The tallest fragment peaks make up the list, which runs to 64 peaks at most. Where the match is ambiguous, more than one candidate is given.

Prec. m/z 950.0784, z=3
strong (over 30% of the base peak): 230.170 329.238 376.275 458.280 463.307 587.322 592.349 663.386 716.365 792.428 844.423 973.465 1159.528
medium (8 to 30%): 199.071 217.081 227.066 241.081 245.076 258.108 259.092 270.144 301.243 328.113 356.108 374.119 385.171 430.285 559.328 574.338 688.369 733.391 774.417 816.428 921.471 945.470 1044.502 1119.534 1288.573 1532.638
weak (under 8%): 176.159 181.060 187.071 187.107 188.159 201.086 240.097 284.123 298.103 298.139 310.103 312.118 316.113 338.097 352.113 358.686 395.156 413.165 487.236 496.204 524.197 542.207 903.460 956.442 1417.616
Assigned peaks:
ion	m/z
internal AD	187.07
internal ES-H2O	199.07
internal EA	201.09
internal ES	217.08
internal DE-H2O	227.07
whole tag	230.17
internal EQ-H2O	240.10
internal EE-H2O	241.08
internal DE	245.08
internal EQ	258.11
internal EE	259.09
internal EAD-H2O	298.10
a1	301.24
internal EAD	316.11
b1	329.24
internal DEE-H2O	356.11
internal DEE	374.12
y1	376.28
a2	430.29
b2	458.28
y2	463.31
a3	559.33
y3-H2O	574.34
b3	587.32
y3	592.35
y4	663.39
a4	688.37
b4	716.37
y5-H2O	774.42
y5	792.43
a5	816.43
b5	844.42
y6-H2O	903.46
y6	921.47
a6	945.47
b6-NH3	956.44
b6	973.47
b7	1044.50
y8-H3PO4	1119.53
b8	1159.53
b9	1288.57
b10	1417.62
b11	1532.64
ID: [TMT6plex]-VEEEQEADEEDVS[Phospho]EEEAESK[TMT6plex]
Certainty: 99%
Modifications: a TMT 6/10/11-plex tag on the N-terminus, phosphorylation on S13 and a TMT 6/10/11-plex tag on K20 | Formula: C107[13C]8H181N24[15N]2O55P | Protein: Thioredoxin-related transmembrane protein 1 (TMX1, Q9H3N1) | Residues: 235-254 | Taxon: Homo sapiens | Order not shown by the fragments: V12-E14

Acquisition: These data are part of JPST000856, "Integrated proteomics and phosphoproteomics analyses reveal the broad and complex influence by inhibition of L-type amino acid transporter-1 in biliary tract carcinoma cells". The analysed material came from Homo sapiens. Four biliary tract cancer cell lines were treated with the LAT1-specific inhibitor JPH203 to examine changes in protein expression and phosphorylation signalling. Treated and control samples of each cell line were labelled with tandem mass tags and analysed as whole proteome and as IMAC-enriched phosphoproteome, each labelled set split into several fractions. Recorded for this sample: strain: KKU-100; material: biliary tract cancer cells; extract: IMAC phosphopeptide enrichment. The protease here was trypsin. Measured on Q Exactive.